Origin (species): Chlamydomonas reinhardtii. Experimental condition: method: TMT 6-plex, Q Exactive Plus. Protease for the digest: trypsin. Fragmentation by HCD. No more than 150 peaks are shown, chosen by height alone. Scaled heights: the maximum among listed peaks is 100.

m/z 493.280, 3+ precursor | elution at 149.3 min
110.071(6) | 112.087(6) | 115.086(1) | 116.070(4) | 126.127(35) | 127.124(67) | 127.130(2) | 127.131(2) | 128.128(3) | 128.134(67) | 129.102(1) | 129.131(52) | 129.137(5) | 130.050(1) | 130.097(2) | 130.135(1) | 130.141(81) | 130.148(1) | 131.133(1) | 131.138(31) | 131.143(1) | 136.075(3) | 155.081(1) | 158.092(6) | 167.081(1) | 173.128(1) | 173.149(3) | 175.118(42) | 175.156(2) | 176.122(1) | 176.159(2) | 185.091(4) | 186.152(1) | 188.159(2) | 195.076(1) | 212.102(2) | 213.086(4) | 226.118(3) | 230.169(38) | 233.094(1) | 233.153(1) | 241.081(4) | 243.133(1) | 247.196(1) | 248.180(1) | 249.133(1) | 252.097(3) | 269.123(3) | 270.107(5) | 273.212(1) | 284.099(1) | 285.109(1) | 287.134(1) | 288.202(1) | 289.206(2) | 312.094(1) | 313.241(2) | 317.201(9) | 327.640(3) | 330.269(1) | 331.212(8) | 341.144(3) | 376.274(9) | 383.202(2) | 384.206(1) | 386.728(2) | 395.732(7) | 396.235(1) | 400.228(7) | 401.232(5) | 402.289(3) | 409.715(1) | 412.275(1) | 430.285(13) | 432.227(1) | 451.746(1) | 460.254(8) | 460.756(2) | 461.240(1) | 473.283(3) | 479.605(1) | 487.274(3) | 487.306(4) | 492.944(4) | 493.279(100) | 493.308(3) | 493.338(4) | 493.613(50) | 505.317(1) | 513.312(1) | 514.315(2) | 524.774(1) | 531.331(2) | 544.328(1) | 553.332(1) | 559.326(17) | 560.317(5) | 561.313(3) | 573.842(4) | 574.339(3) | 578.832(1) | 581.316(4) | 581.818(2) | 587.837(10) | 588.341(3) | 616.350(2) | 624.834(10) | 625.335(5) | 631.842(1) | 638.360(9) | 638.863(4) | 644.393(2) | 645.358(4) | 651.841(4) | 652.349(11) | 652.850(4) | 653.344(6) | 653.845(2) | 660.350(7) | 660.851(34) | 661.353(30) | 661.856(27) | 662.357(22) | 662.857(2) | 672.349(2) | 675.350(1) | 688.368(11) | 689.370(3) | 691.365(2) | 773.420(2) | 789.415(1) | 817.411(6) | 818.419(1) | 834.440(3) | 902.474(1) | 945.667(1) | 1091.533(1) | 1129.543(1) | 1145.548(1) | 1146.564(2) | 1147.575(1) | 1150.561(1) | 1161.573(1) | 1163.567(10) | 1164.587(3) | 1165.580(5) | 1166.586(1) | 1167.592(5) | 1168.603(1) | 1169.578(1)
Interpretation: [+229.1629]-SLEEEK[+229.1629]ER
Confidence: 99%
Not ruled out: none found
Mods: a TMT 6/10/11-plex tag on the N-terminus and a TMT 6/10/11-plex tag on K6
Molecular formula: C57[13C]8H110N14[15N]2O22
Monoisotopic mass: 1476.8190 Da
Matched intensity: 65%
Bonds covered: 7 of 7
From protein: Intraflagellar transport protein 81 (IFT81, Q68RJ5)
Species: Chlamydomonas reinhardtii
Order not fixed by the main ion series: none
What each peak is: immonium R-NH3 = 112.087, tag reporter = 126.127, tag reporter = 127.124, tag reporter = 127.130, tag reporter = 127.131, tag reporter = 128.128, tag reporter = 128.134, tag reporter = 129.131, tag reporter = 129.137, tag reporter = 130.135, tag reporter = 130.141, tag reporter = 130.148, tag reporter = 131.133, tag reporter = 131.138, tag reporter = 131.143, y1-NH3 = 158.092, y1 = 175.118, y1 isotope = 176.122, cleaved tag = 230.169, y2-NH3 = 287.134, a1 = 289.206, b1 = 317.201, y3 2+ = 331.212, y4-H2O 2+ = 386.728, y4 2+ = 395.732, y4 2+ isotope = 396.235, a2 = 402.289, b2-H2O = 412.275, b2 = 430.285, y5 2+ = 460.254, y5 2+ isotope = 460.756, precursor-H2O 3+ = 487.274, precursor 3+ = 493.279, precursor 3+ isotope = 493.613, y6 2+ = 524.774, a3 = 531.331, b3 = 559.326, b6-H2O 2+ = 578.832, y7 2+ = 581.316, y7 2+ isotope = 581.818, b6 2+ = 587.837, b6 2+ isotope = 588.341, int EEK[+229.1629] = 616.350, y3-NH3 = 644.393, b4 = 688.368, b4 isotope = 689.370, a5 = 789.415, b5 = 817.411, b5 isotope = 818.419, y5-NH3 = 902.474